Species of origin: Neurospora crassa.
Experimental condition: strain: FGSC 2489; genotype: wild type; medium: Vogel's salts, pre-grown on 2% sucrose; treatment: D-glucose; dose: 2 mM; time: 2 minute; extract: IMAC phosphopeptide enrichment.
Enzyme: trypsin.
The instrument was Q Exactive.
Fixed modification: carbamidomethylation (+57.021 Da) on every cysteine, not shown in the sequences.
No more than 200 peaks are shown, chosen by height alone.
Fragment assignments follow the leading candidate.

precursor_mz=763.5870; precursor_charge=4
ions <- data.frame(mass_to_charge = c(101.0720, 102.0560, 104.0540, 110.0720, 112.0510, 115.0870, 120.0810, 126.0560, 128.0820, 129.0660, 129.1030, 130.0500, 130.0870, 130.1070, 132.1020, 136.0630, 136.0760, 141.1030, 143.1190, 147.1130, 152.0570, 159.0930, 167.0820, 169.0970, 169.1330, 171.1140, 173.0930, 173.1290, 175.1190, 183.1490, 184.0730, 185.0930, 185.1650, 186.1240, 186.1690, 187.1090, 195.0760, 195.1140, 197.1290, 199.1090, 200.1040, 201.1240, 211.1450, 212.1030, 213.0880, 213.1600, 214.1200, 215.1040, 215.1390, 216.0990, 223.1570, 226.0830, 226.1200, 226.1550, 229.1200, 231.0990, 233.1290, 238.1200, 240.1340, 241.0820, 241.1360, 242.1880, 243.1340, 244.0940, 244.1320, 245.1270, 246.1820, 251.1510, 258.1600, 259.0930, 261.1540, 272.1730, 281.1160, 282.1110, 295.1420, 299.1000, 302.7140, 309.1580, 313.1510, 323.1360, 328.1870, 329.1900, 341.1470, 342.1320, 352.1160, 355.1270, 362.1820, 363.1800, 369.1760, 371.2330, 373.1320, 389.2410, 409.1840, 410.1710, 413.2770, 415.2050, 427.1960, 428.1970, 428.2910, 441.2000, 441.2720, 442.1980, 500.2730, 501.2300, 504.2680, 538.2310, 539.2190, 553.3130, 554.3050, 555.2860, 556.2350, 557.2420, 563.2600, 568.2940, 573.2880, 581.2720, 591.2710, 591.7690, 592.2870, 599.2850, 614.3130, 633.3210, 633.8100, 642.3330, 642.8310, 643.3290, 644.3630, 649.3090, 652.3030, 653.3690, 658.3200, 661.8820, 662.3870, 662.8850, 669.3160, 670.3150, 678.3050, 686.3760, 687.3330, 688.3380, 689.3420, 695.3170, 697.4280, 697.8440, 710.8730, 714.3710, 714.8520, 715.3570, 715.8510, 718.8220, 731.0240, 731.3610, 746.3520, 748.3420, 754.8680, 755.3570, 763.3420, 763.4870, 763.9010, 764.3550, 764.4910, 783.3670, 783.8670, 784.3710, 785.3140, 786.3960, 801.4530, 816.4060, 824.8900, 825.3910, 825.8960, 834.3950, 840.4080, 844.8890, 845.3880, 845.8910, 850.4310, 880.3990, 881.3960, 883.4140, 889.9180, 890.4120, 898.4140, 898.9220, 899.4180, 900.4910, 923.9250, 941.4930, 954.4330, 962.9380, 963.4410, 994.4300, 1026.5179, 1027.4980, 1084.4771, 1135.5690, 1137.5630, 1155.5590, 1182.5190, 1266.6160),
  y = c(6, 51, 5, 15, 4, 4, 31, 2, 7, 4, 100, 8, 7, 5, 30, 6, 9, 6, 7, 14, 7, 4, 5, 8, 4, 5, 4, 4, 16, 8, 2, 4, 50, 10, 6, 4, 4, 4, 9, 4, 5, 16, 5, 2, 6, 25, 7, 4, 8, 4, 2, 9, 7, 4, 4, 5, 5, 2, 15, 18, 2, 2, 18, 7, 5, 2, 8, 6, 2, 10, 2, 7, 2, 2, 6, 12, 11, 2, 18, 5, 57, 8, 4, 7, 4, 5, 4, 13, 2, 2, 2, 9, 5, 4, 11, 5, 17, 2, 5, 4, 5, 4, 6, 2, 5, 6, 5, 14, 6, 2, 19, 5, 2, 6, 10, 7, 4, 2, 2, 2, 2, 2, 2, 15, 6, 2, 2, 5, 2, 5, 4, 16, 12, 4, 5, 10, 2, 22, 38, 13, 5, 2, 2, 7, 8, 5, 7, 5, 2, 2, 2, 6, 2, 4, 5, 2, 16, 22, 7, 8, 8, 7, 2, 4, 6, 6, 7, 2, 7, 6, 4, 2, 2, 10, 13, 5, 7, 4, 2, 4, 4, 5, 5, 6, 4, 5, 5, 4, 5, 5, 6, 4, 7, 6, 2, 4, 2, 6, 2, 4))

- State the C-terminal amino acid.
  It is leucine or isoleucine (L/I).

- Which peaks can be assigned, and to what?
  328.1870	b3
102.0560	Imm-E
185.1650	a2
687.3330	y6-H3PO4
132.1020	y1
213.1600	b2
243.1340	y2-H2O
110.0720	Imm-H
688.3380	y6-H3PO4 iso1
413.2770	a4
573.2880	y5-H3PO4
389.2410	y3
329.1900	b3 iso1
824.8900	b15-H2O++
697.8440	b12++
783.3670	b14++
786.3960	y7-H3PO4
898.9220	b16++ iso1
785.3140	y6
101.0720	Imm-Q
568.2940	b10++
825.3910	b15-H2O++ iso1
963.4410	b17++ iso1
186.1690	a2 iso1
441.2720	b4
689.3420	y6-H3PO4 iso2
898.4140	b16++
890.4120	b16-NH3++ iso1
962.9380	b17++
954.4330	b17-NH3++
504.2680	y4
754.8680	b13++
104.0540	Imm-M
941.4930	b8
899.4180	b16++ iso2
889.9180	b16-NH3++
825.8960	b15-H2O++ iso2
1266.6160	b11
1135.5690	b10
784.3710	b14++ iso2
633.8100	b11++
783.8670	b14++ iso1
746.3520	b13-NH3++
371.2330	y3-H2O
599.2850	b16+++
697.4280	b6
1182.5190	b21-NH3++
501.2300	int. KQED
1084.4771	b19++

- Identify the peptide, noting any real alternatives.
  IVDIKQEDGHMQNGTEEENVNS[+79.9663]DKEL
Confidence: 99%

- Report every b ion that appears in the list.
  b2, b3, b4, b6, b8, b10, b11, b12, b13, b14, b16, b17 and b19.